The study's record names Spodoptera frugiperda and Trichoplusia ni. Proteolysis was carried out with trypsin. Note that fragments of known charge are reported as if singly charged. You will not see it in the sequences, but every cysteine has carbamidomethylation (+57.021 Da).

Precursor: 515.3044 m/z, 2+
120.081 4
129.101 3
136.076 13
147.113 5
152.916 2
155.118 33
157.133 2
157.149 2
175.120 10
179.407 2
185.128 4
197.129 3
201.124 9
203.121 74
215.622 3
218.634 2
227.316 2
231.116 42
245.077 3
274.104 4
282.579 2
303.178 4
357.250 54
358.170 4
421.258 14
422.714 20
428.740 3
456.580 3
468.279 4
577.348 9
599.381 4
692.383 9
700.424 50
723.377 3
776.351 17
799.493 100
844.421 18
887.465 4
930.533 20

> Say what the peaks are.
147.113 (y1); 357.250 (y3); 599.381 (y5); 700.424 (y6); 799.493 (y7); 930.533 (y8); 231.116 (b2); 129.101 (y1-18); 468.279 (y4-18); 203.121 (a2); 201.124 (int VT)

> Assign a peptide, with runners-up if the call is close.
1) VMVTLEPLK, probability 99%

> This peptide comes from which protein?
Probable glutamine--tRNA ligase (LOC113508384, A0A7E5X451, Trichoplusia ni), residues 575 to 583.

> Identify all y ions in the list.
y1, y3, y5, y6, y7 and y8.